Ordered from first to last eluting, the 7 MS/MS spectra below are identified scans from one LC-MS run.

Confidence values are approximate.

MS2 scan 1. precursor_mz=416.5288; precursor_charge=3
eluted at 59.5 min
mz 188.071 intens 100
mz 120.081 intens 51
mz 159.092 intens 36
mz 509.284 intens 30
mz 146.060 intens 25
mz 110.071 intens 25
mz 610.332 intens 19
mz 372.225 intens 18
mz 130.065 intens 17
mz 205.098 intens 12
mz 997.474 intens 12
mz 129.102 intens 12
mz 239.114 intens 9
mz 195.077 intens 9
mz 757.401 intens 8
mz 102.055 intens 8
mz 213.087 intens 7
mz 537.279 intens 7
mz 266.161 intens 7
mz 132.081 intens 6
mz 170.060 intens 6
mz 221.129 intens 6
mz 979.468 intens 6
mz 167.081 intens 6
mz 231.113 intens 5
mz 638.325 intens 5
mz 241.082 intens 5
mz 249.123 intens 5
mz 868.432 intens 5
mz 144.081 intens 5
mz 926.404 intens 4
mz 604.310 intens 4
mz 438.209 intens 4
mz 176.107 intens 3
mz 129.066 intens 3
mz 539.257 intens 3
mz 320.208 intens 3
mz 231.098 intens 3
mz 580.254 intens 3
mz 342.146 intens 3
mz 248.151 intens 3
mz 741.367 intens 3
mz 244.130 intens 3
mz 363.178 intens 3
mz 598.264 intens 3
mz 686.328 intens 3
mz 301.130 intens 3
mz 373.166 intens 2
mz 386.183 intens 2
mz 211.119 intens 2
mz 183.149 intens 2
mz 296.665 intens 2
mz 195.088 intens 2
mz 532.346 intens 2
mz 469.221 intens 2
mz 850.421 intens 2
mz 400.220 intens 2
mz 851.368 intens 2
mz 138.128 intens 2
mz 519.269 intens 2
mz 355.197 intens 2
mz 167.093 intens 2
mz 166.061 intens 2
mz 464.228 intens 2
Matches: {"EEFTHKDGVW": "90%"}
Mods: none; Stretches of unproven order: E1-T4, K6-V9
Labelled peaks: 102.055 (a1) | 110.071 (H immonium) | 120.081 (F immonium) | 159.092 (W immonium) | 205.098 (y1) | 231.098 (a2) | 241.082 (b2-H2O) | 386.183 (internal FTH) | 400.220 (internal KDGV) | 438.209 (internal HKDG) | 604.310 (y5) | 741.367 (y6) | 926.404 (b8-H2O)

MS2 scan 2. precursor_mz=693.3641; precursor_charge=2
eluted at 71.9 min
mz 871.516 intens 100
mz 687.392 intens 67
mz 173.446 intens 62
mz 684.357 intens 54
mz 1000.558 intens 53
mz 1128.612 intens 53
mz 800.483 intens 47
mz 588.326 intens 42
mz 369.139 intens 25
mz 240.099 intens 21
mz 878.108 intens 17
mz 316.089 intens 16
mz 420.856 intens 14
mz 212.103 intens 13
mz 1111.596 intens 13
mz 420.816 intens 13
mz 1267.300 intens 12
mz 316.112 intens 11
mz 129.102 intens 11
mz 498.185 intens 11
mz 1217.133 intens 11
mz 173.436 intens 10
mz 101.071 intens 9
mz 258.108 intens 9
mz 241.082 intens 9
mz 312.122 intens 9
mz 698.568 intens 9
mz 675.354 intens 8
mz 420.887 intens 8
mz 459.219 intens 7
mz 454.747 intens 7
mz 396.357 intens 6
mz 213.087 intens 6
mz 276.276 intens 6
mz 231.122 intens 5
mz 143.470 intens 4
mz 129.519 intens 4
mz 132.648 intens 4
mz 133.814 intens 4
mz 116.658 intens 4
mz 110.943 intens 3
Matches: {"QEQEALVNRLW": "99%"}
Mods: none; Stretches of unproven order: Q1-E2, N8-W11
Labelled peaks: 101.071 (a1) | 240.099 (b2-H2O) | 241.082 (b2-NH3) | 258.108 (b2) | 369.139 (b3-NH3) | 498.185 (b4-NH3) | 588.326 (y4) | 684.357 (prec-H2O(2+)) | 687.392 (y5) | 800.483 (y6) | 871.516 (y7) | 1000.558 (y8) | 1111.596 (y9-NH3) | 1128.612 (y9)

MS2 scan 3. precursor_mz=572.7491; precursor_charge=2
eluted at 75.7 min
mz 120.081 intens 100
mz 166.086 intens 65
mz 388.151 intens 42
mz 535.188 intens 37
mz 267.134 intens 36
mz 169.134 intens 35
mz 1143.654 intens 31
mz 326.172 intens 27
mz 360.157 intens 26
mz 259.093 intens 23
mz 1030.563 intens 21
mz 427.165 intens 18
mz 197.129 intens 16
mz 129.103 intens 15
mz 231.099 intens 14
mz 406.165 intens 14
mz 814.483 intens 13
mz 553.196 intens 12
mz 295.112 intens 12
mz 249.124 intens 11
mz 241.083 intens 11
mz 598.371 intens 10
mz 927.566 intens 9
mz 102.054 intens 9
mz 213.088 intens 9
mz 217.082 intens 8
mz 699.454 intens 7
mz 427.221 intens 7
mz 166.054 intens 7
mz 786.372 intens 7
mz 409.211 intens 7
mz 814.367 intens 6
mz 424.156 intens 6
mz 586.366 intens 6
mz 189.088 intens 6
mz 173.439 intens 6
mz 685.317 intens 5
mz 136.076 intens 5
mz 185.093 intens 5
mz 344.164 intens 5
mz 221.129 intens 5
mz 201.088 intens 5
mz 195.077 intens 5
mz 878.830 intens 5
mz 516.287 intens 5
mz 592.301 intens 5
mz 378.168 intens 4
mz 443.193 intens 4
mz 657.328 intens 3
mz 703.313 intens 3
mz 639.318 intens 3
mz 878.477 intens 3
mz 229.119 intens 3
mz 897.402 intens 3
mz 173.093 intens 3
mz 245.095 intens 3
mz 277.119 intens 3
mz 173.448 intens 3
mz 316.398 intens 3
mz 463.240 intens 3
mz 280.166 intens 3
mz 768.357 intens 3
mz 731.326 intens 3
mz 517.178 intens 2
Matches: {"EEFM[Oxidation]PVETF": "99%"}
Mods: oxidation on M4; Stretches of unproven order: P5-E7
Labelled peaks: 102.054 (a1) | 120.081 (F immonium) | 166.086 (y1) | 169.134 (internal PV-CO) | 197.129 (internal PV) | 229.119 (internal VE) | 231.099 (a2) | 241.083 (b2-H2O) | 245.095 (internal M[Oxidation]P) | 249.124 (y2-H2O) | 259.093 (b2) | 267.134 (y2) | 277.119 (internal EF) | 295.112 (internal FM[Oxidation]) | 326.172 (internal PVE) | 344.164 (internal M[Oxidation]PV) | 378.168 (a3) | 388.151 (b3-H2O) | 406.165 (b3) | 424.156 (internal EFM[Oxidation]) | 427.221 (internal PVET) | 535.188 (b4-H2O) | 553.196 (b4) | 592.301 (y5) | 685.317 (b6-CH4SO) | 814.367 (b7-CH4SO)

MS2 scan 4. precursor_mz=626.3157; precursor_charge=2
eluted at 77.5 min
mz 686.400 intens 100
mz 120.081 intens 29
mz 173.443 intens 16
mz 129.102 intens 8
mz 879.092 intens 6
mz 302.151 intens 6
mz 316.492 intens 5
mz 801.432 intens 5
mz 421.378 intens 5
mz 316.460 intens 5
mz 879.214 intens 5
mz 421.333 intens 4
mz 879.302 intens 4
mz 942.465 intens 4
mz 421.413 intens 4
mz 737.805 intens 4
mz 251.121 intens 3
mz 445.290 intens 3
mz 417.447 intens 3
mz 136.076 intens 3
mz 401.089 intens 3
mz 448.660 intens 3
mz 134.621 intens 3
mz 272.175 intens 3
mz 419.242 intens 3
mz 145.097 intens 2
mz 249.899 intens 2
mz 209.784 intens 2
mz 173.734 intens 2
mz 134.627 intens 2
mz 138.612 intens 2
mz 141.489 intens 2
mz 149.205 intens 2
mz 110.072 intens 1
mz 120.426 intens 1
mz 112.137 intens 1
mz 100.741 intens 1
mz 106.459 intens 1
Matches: {"ATFMDPGIFPR": "90%"}
Mods: none; Stretches of unproven order: A1-M4, P6-I8, P10-R11
Labelled peaks: 120.081 (F immonium) | 145.097 (a2) | 272.175 (y2) | 302.151 (b3-H2O) | 419.242 (y3) | 686.400 (y6) | 801.432 (y7)

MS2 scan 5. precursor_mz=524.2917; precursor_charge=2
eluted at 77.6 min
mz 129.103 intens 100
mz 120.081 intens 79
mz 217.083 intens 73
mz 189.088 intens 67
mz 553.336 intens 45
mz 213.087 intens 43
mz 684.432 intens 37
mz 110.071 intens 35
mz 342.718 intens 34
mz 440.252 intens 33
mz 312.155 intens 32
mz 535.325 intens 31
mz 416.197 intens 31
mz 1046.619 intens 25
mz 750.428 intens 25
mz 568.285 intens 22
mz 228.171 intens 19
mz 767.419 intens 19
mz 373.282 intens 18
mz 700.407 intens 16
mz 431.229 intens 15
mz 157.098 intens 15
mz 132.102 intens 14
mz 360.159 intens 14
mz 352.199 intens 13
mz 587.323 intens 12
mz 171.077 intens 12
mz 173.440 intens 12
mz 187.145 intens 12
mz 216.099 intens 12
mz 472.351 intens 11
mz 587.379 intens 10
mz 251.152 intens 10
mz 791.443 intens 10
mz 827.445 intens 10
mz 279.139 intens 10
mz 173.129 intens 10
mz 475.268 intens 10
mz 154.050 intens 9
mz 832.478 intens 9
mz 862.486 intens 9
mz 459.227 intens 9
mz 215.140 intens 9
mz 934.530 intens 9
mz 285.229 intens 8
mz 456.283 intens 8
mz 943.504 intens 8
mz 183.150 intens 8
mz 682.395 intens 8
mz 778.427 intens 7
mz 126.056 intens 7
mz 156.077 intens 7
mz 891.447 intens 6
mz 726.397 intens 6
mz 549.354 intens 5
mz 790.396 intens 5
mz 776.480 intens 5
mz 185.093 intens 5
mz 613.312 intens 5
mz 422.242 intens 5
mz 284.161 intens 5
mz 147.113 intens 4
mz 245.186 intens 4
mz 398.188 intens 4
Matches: {"SEFPDVKIL": "99%"}
Mods: none; Stretches of unproven order: S1-E2
Labelled peaks: 120.081 (F immonium) | 132.102 (y1) | 189.088 (a2) | 217.083 (b2) | 245.186 (y2) | 312.155 (internal PDV) | 342.718 (y6(2+)) | 360.159 (internal FPD) | 373.282 (y3) | 440.252 (internal PDVK) | 456.283 (internal DVKI) | 459.227 (internal FPDV) | 472.351 (y4) | 553.336 (internal PDVKI) | 587.379 (y5) | 684.432 (y6)

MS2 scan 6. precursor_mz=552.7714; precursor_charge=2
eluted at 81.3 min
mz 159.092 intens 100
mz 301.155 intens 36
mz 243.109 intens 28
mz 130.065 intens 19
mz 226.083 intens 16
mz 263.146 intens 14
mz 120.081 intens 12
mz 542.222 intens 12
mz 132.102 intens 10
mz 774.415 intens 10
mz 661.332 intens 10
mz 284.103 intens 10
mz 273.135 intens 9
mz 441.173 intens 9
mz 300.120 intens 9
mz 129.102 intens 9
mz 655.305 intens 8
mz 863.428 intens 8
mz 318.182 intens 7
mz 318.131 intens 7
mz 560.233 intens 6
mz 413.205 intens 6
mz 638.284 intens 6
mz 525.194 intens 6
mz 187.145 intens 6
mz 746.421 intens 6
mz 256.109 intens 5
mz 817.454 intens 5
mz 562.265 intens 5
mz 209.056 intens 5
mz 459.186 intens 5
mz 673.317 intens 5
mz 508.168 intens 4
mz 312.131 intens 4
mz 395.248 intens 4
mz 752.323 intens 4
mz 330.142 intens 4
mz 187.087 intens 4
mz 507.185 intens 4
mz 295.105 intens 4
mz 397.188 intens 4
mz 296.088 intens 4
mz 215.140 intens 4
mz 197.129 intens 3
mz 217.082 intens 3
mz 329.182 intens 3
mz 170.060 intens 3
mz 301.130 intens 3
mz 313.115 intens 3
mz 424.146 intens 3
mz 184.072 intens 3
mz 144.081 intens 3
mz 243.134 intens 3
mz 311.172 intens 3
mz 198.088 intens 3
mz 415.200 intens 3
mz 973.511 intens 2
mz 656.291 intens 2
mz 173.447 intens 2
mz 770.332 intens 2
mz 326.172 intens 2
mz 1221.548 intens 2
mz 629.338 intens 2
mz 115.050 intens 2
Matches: {"NQSETLNWL": "99%"}
Mods: none; Stretches of unproven order: N1-Q2
Labelled peaks: 132.102 (y1) | 159.092 (W immonium) | 187.145 (internal TL-CO) | 197.129 (internal TL-H2O) | 215.140 (internal TL) | 217.082 (internal SE) | 226.083 (b2-NH3) | 243.109 (b2) | 273.135 (internal NW-CO) | 300.120 (internal SET-H2O) | 301.130 (internal NW) | 311.172 (internal TLN-H2O) | 312.131 (b3-H2O) | 313.115 (b3-NH3) | 318.131 (internal SET) | 318.182 (y2) | 329.182 (internal TLN) | 330.142 (b3) | 415.200 (y3-NH3) | 441.173 (b4-H2O) | 459.186 (b4) | 542.222 (b5-H2O) | 560.233 (b5) | 655.305 (b6-H2O) | 656.291 (b6-NH3) | 673.317 (b6) | 770.332 (b7-NH3)

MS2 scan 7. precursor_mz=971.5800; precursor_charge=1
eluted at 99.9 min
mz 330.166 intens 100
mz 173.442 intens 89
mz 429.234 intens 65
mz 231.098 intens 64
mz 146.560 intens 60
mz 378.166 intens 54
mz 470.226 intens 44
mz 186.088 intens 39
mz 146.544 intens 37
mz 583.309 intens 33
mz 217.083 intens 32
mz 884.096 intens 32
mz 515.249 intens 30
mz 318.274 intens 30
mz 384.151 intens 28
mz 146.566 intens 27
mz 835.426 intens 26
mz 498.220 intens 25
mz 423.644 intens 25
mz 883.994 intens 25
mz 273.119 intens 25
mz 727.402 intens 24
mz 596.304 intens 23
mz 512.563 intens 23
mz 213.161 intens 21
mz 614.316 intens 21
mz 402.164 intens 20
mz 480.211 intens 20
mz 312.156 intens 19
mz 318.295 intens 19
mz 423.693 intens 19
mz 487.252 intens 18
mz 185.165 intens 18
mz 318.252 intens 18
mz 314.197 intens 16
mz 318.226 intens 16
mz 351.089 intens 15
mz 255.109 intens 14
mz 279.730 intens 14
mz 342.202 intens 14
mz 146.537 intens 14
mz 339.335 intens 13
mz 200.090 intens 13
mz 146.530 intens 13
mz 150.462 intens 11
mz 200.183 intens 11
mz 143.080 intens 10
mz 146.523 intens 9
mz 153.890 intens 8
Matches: {"GQSEIVILL": "99%"}
Mods: none; Stretches of unproven order: G1-Q2
Labelled peaks: 186.088 (b2) | 273.119 (b3) | 384.151 (b4-H2O) | 402.164 (b4) | 487.252 (a5) | 498.220 (b5-NH3) | 515.249 (b5) | 596.304 (b6-H2O) | 614.316 (b6) | 727.402 (b7)

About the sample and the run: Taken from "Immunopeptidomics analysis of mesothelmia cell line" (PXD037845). Sample origin: Homo sapiens. Protease digestion: not performed. Source instrument: Orbitrap Fusion.